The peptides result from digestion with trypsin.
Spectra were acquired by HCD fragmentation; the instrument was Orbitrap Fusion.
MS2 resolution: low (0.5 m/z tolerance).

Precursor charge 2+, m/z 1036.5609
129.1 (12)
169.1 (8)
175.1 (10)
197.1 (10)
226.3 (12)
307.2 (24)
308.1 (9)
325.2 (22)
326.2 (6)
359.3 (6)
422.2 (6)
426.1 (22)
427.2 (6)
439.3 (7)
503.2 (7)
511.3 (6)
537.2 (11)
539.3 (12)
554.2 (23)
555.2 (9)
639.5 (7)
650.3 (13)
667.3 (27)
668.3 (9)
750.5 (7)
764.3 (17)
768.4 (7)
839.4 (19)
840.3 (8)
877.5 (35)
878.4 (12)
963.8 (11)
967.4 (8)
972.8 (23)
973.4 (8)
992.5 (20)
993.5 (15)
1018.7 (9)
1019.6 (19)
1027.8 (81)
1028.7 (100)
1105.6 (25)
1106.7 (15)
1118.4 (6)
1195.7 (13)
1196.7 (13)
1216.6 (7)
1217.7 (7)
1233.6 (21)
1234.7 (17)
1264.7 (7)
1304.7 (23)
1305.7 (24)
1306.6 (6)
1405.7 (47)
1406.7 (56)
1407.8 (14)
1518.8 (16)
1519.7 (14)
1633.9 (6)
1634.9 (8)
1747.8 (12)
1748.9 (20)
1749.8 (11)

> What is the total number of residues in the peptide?
Residues: 19.

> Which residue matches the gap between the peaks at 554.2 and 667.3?
The step is 113.1; leucine or isoleucine (L/I) has residue mass 113.1 and matches it.

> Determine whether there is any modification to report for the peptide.
No.

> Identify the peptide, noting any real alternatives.
- KPVNDITAQLDINFGSLAR (confidence 99%)

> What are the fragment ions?
p-H2O^2 at 1027.8 | y13 at 1405.7 | y8 at 877.5 | b6 at 667.3 | y10 at 1105.6 | b3-H2O at 307.2 | b5 at 554.2 | y18^2 at 972.8 | y12 at 1304.7 | b3 at 325.2 | y11 at 1233.6 | y9 at 992.5 | b8 at 839.4 | y11+i at 1234.7 | y7 at 764.3 | y14 at 1518.8 | y10+i at 1106.7 | y9+i at 993.5 | y14+i at 1519.7 | y6 or b6-NH3 at 650.3 | b11 at 1195.7 | y8+i at 878.4 | y16 at 1747.8 | b2 at 226.3 | b5-NH3 at 537.2 | y1 at 175.1 | b5+i at 555.2 | b6+i at 668.3 | b9 at 967.4 | b8+i at 840.3 | b7-H2O at 750.5 | b7 at 768.4 | a6 at 639.5 | b4 at 439.3 | y11-NH3 at 1216.6 | y5 at 503.2 | y3 at 359.3 | b4-NH3 at 422.2 | y15 at 1633.9